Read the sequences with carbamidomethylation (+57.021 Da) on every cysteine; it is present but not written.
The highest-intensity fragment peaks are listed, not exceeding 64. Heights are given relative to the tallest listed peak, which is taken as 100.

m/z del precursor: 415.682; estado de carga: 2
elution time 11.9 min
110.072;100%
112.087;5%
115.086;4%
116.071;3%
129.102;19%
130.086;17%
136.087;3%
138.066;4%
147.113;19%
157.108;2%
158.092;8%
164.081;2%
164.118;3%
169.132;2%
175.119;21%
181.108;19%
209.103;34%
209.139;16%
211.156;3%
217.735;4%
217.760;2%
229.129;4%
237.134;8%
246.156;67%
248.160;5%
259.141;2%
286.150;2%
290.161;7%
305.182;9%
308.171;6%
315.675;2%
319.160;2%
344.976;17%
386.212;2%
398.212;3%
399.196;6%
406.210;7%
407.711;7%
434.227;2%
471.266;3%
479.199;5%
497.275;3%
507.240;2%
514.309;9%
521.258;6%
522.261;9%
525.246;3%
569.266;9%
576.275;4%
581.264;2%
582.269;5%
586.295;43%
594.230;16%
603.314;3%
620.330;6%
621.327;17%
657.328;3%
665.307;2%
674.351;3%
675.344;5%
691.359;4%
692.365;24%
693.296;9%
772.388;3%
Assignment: HVDCSGR - high
Mods: only the fixed ones
Chemical formula: C31H51N13O12S
Cleavages seen: 4 of 6
From protein: Oligodendrocyte-myelin glycoprotein (OMG, P23515)
Residues: 38-44
Marked peaks: imm(H) (110.07), imm(R-NH3) (112.09), y1-H2O (157.11), y1-NH3 (158.09), y1 (175.12), a2 (209.14), b2 (237.13), y4 (479.20), y5 (594.23), y6 (693.30)
Likely co-fragmented peptide: HAVSEGTK, 2+, precursor 414.71. Ions: y1 (147.11), b2 (209.10), y2 (248.16), y3 (305.18), b3 (308.17), y4 (434.23), y5 (521.26), b6 (581.26), y7 (691.36)

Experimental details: The sample was taken from Homo sapiens. Sample details: material: brain tissue; clinical group: idiopathic Parkinson's disease. Digestion protease: trypsin. Acquisition: HCD on Q Exactive HF.